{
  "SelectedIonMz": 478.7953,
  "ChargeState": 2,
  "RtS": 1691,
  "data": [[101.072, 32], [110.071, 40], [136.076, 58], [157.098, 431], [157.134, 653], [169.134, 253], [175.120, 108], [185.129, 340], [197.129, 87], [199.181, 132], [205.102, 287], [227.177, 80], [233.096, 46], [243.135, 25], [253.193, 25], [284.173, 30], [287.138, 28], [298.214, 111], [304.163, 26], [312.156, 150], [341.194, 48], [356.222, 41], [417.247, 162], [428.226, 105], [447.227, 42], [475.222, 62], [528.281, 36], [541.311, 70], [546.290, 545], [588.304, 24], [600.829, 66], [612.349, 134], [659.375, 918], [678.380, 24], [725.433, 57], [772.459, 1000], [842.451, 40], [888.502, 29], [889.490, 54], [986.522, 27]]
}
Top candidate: AIILEIER 0.99
PTMs: none; Molecular formula: C43H77N11O13; Calculated mass: 955.5702 Da; Mass error: +6.1 ppm; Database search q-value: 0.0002; Protein: Serine hydroxymethyltransferase (glyA, Q72CT0); Stretches of unproven order: A1-I2
Ion assignments:
175.12: y1+
304.16: y2+
417.25: y3+
546.29: y4+
659.38: y5+
772.46: y6+
185.13: b2+
298.21: b3+
287.14: y2-NH3+
528.28: y4-H2O+
157.13: a2+
199.18: internal II-CO
227.18: internal II
243.14: internal LE
356.22: internal ILE
Another precursor seems to contribute: TMPVDYLALSGHK [z=3] - b2+ 233.10, y2+ 284.17, y3+ 341.19, y4+ 428.23, y5+ 541.31, y6+ 612.35, y7+ 725.43, y8+ 888.50

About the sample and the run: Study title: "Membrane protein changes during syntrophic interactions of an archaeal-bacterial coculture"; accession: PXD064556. The study's record names Nitratidesulfovibrio vulgaris str. Hildenborough and Methanococcus maripaludis S2. Experimental condition: material: whole cells; medium: CCMA medium, anaerobic, 37 °C; time: stationary phase. The sample was digested using trypsin. For these measurements the instrument was Orbitrap Exploris 480 and fragmentation was done by HCD.